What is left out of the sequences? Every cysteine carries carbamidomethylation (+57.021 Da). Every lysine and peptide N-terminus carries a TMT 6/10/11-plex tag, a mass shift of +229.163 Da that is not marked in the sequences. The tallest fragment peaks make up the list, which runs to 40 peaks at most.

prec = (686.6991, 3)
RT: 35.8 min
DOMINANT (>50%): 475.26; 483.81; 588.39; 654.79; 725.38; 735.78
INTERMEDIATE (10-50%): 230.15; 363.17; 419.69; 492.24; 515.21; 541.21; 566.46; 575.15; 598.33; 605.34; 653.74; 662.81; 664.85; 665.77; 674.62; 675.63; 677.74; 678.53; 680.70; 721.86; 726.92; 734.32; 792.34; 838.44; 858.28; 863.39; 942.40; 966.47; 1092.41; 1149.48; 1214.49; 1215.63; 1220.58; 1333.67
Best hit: VYLEENDGALHISNVR, 99%
Modified residues: only the fixed ones; Chemical formula: C87[13C]4H145N24[15N]O29; Calculated monoisotopic mass: 2057.0745 Da; Mass error: +0.5 ppm; Share of listed intensity explained: 75%; Bond coverage: 12 of 15; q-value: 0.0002; Protein match: CD48 antigen (Cd48, Q18PH8); Protein's organism: Mus musculus
Peak assignments:
363.17: y6++
419.69: y7++
475.26: y4
483.81: y9++
492.24: b2
541.21: y10++
566.46: b8-H2O++
575.15: b8++
588.39: y5
598.33: y11++
605.34: b3
653.74: y12-H2O++
662.81: y12++
680.70: precursor-H2O+++
725.38: y6
726.92: b11-H2O++
734.32: b4
735.78: b11++
792.34: b12++
838.44: y7
863.39: b5
942.40: b15++
966.47: y9
1092.41: b7
1149.48: b8
1220.58: b9
1333.67: b10

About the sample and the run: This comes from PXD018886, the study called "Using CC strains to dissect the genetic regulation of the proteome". Organism(s): Mus musculus. Digest: trypsin. Instrument = Orbitrap Fusion Lumos; fragmentation = CID. Fragment masses are of low resolution, good to about 0.5 m/z.